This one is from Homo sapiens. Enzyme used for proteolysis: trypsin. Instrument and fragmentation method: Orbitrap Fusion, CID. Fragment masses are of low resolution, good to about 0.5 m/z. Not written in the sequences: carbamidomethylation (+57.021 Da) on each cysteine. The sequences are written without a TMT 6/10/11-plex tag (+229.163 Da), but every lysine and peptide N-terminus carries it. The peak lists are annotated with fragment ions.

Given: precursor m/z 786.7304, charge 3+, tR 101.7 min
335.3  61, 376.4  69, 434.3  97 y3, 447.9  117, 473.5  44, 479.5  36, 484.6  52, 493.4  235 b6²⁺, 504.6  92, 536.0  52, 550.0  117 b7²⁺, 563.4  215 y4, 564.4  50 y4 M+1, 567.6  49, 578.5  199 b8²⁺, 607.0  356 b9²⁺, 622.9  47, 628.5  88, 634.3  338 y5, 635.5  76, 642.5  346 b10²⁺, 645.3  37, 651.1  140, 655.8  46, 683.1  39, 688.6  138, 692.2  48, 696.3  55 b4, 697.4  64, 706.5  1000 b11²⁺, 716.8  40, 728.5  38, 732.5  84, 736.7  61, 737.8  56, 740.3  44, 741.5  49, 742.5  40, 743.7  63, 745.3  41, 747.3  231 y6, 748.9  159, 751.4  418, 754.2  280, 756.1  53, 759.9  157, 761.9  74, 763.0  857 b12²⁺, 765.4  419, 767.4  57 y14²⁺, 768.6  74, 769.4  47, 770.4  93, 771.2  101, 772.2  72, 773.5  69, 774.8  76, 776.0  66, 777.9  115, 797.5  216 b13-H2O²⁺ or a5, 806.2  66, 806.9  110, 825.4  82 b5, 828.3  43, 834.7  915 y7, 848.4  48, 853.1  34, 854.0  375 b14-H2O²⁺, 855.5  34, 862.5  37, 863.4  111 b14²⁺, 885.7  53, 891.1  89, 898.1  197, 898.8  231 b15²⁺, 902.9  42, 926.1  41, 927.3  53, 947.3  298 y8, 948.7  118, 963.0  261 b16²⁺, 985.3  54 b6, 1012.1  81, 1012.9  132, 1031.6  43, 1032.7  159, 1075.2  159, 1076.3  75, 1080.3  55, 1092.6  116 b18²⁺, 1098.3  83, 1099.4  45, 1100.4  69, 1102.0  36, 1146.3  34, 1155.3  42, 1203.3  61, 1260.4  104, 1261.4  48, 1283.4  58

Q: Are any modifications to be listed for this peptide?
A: No, nothing to report.

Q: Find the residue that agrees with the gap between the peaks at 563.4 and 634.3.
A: The gap is 70.9, which matches alanine (A), residue mass 71.0.

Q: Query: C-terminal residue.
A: That is arginine (R).

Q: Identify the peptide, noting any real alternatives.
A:
#1 SHLEECLGGAQISLAEVCR [firm]

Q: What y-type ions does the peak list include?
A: y3, y4, y5, y6, y7, y8 and y14.